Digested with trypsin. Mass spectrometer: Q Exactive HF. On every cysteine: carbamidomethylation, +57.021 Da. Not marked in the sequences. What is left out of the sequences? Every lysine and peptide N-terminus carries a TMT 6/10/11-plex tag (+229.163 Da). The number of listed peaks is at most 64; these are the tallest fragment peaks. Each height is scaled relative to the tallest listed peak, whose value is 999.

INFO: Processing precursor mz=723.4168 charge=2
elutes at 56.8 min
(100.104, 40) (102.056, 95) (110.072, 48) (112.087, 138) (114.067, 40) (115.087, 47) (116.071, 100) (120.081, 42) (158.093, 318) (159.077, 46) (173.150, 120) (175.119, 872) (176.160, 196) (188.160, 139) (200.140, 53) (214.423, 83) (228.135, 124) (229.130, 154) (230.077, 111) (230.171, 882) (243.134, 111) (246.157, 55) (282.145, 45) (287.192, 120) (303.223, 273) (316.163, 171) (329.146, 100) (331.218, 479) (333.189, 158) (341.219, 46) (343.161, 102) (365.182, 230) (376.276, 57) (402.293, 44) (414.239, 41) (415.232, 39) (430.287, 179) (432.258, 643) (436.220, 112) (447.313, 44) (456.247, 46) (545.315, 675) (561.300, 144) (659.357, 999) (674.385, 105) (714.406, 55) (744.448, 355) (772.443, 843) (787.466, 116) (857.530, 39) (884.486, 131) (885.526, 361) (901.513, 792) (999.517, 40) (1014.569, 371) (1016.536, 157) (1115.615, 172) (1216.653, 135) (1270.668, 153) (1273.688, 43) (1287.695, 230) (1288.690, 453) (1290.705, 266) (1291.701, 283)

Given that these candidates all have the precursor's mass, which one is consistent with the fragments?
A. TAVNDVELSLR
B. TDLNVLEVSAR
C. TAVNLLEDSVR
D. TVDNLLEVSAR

Result: D, TVDNLLEVSAR.

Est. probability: 99%
Ion assignments: b4 at 659.36 | whole tag at 230.17 | y1 at 175.12 | b5 at 772.44 | y8 at 901.51 | b3 at 545.32 | y4 at 432.26 | b1 at 331.22 | b7 at 1014.57 | b6 at 885.53 | a5 at 744.45 | y1-17 at 158.09 | a1 at 303.22 | b2 at 430.29 | y10 at 1115.62 | y3-17 at 316.16 | y3 at 333.19 | y9 at 1016.54 | y2-17 at 229.13 | y5 at 561.30 | immonium R-17 at 112.09 | y8-17 at 884.49 | internal NL at 228.14 | y7 at 787.47 | internal DN at 230.08 | internal LE at 243.13 | y6 at 674.39 | internal DNL at 343.16 | internal VDN at 329.15 | immonium E at 102.06 | p-18^2 at 714.41 | y2 at 246.16 | internal NL-28 at 200.14 | internal NLL at 341.22 | internal DNLL at 456.25 | internal SA at 159.08 | a2 at 402.29 | y9-17 at 999.52 | a6 at 857.53 | y4-17 at 415.23